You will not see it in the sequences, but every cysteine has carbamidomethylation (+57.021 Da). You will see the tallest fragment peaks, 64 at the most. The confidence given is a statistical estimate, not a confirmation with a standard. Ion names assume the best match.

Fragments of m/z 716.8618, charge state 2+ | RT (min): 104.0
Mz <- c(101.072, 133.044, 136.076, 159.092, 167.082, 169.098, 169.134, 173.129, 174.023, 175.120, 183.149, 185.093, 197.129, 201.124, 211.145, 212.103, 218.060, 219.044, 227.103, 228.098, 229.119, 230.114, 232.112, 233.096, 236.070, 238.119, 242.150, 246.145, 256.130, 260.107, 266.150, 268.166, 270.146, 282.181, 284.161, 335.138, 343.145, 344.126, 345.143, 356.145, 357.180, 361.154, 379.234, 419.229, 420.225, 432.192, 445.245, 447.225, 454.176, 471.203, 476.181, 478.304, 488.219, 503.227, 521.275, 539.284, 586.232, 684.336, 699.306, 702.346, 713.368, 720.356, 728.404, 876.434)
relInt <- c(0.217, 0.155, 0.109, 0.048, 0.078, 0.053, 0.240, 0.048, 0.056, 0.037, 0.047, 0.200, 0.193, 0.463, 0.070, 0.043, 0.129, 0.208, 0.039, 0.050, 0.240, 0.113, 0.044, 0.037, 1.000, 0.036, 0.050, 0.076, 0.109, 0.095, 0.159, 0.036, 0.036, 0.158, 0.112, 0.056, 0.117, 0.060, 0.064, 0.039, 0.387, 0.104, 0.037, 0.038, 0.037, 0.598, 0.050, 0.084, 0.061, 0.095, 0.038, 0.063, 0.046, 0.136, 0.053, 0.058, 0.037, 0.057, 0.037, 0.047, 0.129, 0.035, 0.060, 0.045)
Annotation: 236.07: y2 +CG | 335.14: y3 +V | 432.19: y4 +P | 503.23: y5 +A | 713.37: y7 +PL | 876.43: y8 +Y | 720.36: b7 | 218.06: y2-H2O | 185.09: b2-H2O | 256.13: b3-H2O | 539.28: b6-H2O | 702.35: b7-H2O | 246.15: a3 | 266.15: int PSV-H2O | 268.17: int APV | 270.15: int TAP | 282.18: int PLA | 284.16: int PSV | 357.18: int TAPS | 379.23: int PLAP | 445.25: int YPLA | 447.23: int PSVY | 478.30: int PLAPV | 133.04: imm. C(cam) | 136.08: imm. Y
Putative peptide: TTAPSVYPLAPVCG [90%]
Formula: C64H101N15O20S; Mass error: +1.6 ppm; Matched intensity: 54%; Bond coverage: 6 of 13; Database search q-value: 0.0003; Termini: one end was not made by the enzyme; Order not fixed by the main ion series: T1-V6, P8-L9, C13-G14

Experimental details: Digestion: trypsin. The mass spectrometer used was Q Exactive HF, with HCD as the fragmentation method.